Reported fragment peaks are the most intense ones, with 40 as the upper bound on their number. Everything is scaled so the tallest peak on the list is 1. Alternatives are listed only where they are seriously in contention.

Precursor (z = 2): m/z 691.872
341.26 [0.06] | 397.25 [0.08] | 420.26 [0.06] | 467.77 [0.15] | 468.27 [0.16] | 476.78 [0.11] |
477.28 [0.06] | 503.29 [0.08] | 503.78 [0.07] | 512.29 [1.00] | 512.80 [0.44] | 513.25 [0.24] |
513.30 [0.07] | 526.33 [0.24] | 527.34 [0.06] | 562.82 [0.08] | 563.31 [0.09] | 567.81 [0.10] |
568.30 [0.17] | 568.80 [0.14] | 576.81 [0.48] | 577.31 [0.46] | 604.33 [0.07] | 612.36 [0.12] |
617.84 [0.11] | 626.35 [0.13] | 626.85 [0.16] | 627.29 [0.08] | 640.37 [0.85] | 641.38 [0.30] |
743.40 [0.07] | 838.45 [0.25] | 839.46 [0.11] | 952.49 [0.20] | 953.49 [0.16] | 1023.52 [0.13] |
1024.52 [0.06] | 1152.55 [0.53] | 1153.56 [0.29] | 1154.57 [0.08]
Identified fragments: 743.40 [y(7)+] | 341.26 [b(3)+ +RAL] | 526.33 [b(5)+ +GQ] | 640.37 [b(6)+ +N] | 838.45 [b(8)+ +PT] | 952.49 [b(9)+ +N] | 476.78 [b(9)++] | 1023.52 [b(10)+ +A] | 512.29 [b(10)++] | 1152.55 [b(11)+ +E] | 576.81 [b(11)++] | 626.35 [b(12)++ +V] | 503.29 [b(10)-H2O++] | 612.36 [a(6)+] | 641.38 [b(6)+ isotope] | 1153.56 [b(11)+ isotope]
Possible sequences:
- RALGQNPTNAEVL 0.99
PTMs: none | Chemical formula: C58H99N19O20 | Calculated mass: 1381.7314 Da | Explained intensity: 60% | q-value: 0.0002 | Precursor neutral mass: 1381.729 Da | Residues the ladder does not order: R1-L3, G4-Q5, P7-T8

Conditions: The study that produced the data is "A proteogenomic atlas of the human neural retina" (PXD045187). Species: Homo sapiens. The sample: material: neural retina; clinical group: healthy (no visual impairment). The digest was prepared with chymotrypsin. Instrument for these spectra: timsTOF Pro 2. Expect fragment mass errors of up to 0.5 m/z.